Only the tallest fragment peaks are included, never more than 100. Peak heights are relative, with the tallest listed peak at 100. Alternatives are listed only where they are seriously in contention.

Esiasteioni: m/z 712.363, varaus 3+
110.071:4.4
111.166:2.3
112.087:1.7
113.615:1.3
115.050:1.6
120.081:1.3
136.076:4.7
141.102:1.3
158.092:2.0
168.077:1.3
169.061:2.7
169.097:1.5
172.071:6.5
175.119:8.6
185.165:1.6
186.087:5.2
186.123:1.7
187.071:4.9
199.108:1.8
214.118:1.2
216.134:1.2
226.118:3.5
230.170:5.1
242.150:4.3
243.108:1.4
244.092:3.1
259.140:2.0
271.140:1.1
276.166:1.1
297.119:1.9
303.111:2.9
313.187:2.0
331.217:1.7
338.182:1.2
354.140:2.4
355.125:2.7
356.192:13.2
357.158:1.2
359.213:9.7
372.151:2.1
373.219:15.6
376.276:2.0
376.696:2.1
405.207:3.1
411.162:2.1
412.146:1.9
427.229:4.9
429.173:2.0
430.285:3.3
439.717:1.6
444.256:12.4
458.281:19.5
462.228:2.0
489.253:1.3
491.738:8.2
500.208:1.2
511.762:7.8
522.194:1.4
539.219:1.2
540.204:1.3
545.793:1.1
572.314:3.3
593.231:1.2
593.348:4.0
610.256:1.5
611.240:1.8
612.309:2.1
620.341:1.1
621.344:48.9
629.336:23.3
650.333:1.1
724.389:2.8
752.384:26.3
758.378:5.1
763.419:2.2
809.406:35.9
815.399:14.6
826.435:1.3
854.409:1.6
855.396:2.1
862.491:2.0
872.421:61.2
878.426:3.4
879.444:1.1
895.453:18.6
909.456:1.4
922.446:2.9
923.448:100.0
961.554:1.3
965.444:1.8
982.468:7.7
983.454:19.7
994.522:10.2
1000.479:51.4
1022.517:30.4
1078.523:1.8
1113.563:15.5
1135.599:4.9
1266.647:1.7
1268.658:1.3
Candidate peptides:
1. (tmt)-EVYMGNVIQGGEGQAPTR	firm, 99%
Modifications: a TMT 6/10/11-plex tag on the N-terminus; Formula: C88[13C]4H148N25[15N]O30S; Bonds covered: 17 of 17; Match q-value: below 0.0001; Protein match: Acetyl-CoA acetyltransferase, mitochondrial (Acat1, Q8QZT1); Residues: 85-102
Annotated peaks:
175.12	y1
276.17	y2
373.22	y3
444.26	y4
572.31	y5
629.34	y6
758.38	y7
815.40	y8
872.42	y9
1000.48	y10
1113.56	y11
359.21	b1
458.28	b2
621.34	b3
752.38	b4
809.41	b5
923.45	b6
1022.52	b7
1135.60	b8
158.09	y1-NH3
259.14	y2-NH3
356.19	y3-NH3
427.23	y4-NH3
214.12	y4-NH3^2+
612.31	y6-NH3
854.41	y9-H2O
855.40	y9-NH3
982.47	y10-H2O
983.45	y10-NH3
491.74	y10-H2O^2+
331.22	a1
430.29	a2
593.35	a3
724.39	a4
895.45	a6
994.52	a7
115.05	internal-GG
141.10	internal-AP-CO
169.06	internal-GE-H2O
169.10	internal-AP
172.07	internal-GN
186.09	internal-QG
187.07	internal-GE
199.11	internal-PT
242.15	internal-IQ
243.11	internal-QGG
244.09	internal-GGE
271.14	internal-GNV
303.11	internal-MGN
372.15	internal-QGGE
112.09	immonium R-NH3
136.08	immonium Y
230.17	cleaved tag
Another precursor seems to contribute: (tmt)-QYELVVHEDMDTAK(tmt), 3+, precursor 712.71. Ions: y1 376.28, b3 650.33, b4 763.42, b5 862.49, y6 909.46, b6 961.55

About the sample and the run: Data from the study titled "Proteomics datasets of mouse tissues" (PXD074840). Origin (species): Mus musculus. The sample: strain: C57BL/6N; sex: male and female mixed in TMT set. The protein sample was treated with trypsin for digestion. Run on Orbitrap Exploris 240, fragmented with HCD.